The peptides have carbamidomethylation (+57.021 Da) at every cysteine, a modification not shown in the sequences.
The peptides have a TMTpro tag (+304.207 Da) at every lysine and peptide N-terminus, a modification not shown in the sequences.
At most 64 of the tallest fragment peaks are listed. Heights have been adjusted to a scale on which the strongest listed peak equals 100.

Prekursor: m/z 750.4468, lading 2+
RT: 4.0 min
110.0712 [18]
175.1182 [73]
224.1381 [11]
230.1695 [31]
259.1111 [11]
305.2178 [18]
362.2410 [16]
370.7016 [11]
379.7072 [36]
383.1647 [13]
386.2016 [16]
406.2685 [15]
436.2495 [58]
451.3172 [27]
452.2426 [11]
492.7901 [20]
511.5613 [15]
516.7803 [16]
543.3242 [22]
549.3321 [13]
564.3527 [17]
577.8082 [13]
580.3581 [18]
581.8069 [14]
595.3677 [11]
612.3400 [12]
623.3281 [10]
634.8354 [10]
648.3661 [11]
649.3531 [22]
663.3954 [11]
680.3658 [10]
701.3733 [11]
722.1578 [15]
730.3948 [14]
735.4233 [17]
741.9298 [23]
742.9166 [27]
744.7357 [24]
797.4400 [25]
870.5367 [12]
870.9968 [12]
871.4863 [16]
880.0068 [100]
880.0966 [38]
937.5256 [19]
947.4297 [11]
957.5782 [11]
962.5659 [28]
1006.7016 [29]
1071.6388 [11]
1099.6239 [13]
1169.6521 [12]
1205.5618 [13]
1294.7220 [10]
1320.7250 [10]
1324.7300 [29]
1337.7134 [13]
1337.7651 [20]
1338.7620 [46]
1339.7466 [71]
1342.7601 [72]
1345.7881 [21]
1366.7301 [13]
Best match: THSQLLIIDR
Match confidence: almost certain
Chemical formula: C60[13C]7H115N17[15N]2O19
Calculated monoisotopic mass: 1498.8792 Da
Precursor mass error: -0.1 ppm
Backbone bonds with an ion: 7 of 9
Protein match: Syntaxin-binding protein 3 (STXBP3, O00186)
Organism: Homo sapiens
Precursor neutral mass: 1498.879 Da
Residues whose order the peaks leave open: Q4-L5, I8-D9
Labelled peaks:
* 110.0712 = immonium H
* 175.1182 = y1
* 386.2016 = y3-NH3
* 406.2685 = b1
* 436.2495 = b5++
* 492.7901 = b6++
* 543.3242 = b2
* 549.3321 = b7++
* 612.3400 = b3-H2O
* 663.3954 = b9++
* 741.9298 = precursor-NH3++
* 870.5367 = y7
* 871.4863 = b5
* 957.5782 = y8

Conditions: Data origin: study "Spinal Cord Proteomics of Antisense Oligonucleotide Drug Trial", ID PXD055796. Material from Homo sapiens was analysed. Conditions of this sample: run type: fraction series; material: spinal cord tissue; extract: high-pH reversed-phase peptide fraction; fraction: 86. For digestion, trypsin was used. Which instrument and fragmentation? Orbitrap Astral and HCD.